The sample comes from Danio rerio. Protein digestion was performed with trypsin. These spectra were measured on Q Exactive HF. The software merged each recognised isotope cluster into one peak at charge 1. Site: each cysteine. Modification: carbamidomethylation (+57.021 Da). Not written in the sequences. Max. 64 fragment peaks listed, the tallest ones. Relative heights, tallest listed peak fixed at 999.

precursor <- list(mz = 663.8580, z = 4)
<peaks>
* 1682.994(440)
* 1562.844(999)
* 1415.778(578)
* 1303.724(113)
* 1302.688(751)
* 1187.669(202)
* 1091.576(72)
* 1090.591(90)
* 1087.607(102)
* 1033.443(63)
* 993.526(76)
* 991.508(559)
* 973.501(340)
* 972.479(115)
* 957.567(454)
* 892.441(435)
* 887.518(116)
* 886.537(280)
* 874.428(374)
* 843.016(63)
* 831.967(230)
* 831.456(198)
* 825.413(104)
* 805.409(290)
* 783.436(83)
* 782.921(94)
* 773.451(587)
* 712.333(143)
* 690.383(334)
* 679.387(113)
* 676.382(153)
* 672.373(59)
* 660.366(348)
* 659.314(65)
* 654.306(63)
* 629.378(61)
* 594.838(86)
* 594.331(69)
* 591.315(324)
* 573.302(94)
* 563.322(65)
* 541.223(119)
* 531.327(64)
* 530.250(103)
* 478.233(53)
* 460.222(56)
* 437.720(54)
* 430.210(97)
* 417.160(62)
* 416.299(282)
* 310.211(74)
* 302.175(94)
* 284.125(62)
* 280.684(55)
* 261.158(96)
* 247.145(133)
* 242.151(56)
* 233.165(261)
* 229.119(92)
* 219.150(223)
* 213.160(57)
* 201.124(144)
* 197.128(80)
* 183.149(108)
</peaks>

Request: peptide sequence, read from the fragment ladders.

Precursor (4+) at m/z 663.8580: neutral mass 2651.403 Da.

Series: y; read from: C-terminus; start: water plus a proton (19.018):
y? 416.299: +397.281 = an open gap
y? 531.327: +115.028 = D
y? 660.366: +129.039 = E
y? 773.451: +113.085 = L/I
y? 886.537: +113.086 = L/I
y? 957.567: +71.030 = A
y? 1187.669: +230.102 = a gap that could be E + T, or M + V
y? 1302.688: +115.019 = D
y? 1415.778: +113.090 = L/I
y? 1562.844: +147.066 = F
Last y -> MH+ (whole peptide): 1089.57 = an open gap

b-ion ladder, read starting at the N-terminus, from a single proton (1.007):
b? 478.233: +477.226 = an open gap
b? 591.315: +113.082 = L/I
b? 690.383: +99.068 = V
b? 805.409: +115.026 = D
b? 892.441: +87.032 = S
b? 991.508: +99.067 = V
b? 1090.591: +99.083 = V

The steps fix [gap 477.226]LVDSVVFLD[gap 230.102]ALLED[gap 397.281], where a mass stands for residues that they leave open. L is written for L/I.

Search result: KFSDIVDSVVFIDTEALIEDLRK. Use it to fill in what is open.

- KFSD: calculated 477.222, observed 477.226
- TE: calculated 230.090, observed 230.102
- LRK: calculated 397.280, observed 397.281
Whole peptide: calculated 2651.406 Da, measured 2651.403.

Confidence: 0.99
Annotated peaks: DI-CO internal (201.124); IV internal (213.160); VF-CO internal (219.150); DI internal (229.119); FI-CO internal (233.165); VF internal (247.145); FI internal (261.158); y3+ (416.299); DTEA internal (417.160); b8-H2O++ (437.720); b4-H2O+ (460.222); b4+ (478.233); y4+ (531.327); a5+ (563.322); b5-H2O+ (573.302); b5+ (591.315); y10++ (594.331); y10++ M+1 (594.838); y5+ (660.366); b6-H2O+ (672.373); b6+ (690.383); y6+ (773.451); b7+ (805.409); y14++ (831.456); b8-H2O+ (874.428); y7+ (886.537); b8+ (892.441); y8+ (957.567); b9-H2O+ (973.501); b9+ (991.508); b10+ (1090.591); y10+ (1187.669); y11+ (1302.688); y12+ (1415.778); y13+ (1562.844)